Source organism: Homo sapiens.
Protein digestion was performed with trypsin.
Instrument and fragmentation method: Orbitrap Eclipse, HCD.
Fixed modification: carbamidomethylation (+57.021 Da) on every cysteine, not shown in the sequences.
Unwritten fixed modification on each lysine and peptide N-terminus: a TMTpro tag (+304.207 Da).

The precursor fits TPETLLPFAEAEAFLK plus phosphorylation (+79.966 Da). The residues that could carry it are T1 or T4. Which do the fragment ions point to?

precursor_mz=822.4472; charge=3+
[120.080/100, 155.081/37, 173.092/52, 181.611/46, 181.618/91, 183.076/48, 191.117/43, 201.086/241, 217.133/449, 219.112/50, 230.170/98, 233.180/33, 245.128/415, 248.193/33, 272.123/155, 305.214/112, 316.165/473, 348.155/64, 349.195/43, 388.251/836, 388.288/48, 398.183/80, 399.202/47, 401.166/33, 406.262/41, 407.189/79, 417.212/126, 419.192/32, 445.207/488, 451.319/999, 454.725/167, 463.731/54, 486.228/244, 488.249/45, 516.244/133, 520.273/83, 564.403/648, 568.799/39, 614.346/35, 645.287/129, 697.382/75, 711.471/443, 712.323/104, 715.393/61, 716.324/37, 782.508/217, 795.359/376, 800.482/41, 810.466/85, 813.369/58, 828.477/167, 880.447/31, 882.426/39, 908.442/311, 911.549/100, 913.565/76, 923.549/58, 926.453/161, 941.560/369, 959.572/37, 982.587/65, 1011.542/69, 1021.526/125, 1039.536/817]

The ions b1 at 486.228 and b3 at 712.323 fit T1 and not T4. The residue carrying it is T1: T[+79.9663]PETLLPFAEAEAFLK.

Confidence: very strong, 99%
Fragment annotation: 451.319 [y1], 564.403 [y2], 711.471 [y3], 782.508 [y4], 911.549 [y5], 982.587 [y6], 486.228 [b1], 712.323 [b3], 813.369 [b4], 926.453 [b5], 1039.536 [b6], 614.346 [b3-H3PO4], 715.393 [b4-H3PO4], 795.359 [b4-H2O], 828.477 [b5-H3PO4], 908.442 [b5-H2O], 941.560 [b6-H3PO4], 1021.526 [b6-H2O], 1011.542 [a6], 173.092 [int AE-CO], 183.076 [int AE-H2O], 191.117 [int FA-CO], 201.086 [int AE], 217.133 [int PF-CO], 219.112 [int FA], 245.128 [int PF], 272.123 [int AEA], 316.165 [int PFA], 348.155 [int FAE], 401.166 [int AEAE], 419.192 [int FAEA], 445.207 [int PFAE], 516.244 [int PFAEA], 645.287 [int PFAEAE], 120.080 [imm(F)], 305.214 [tag ion]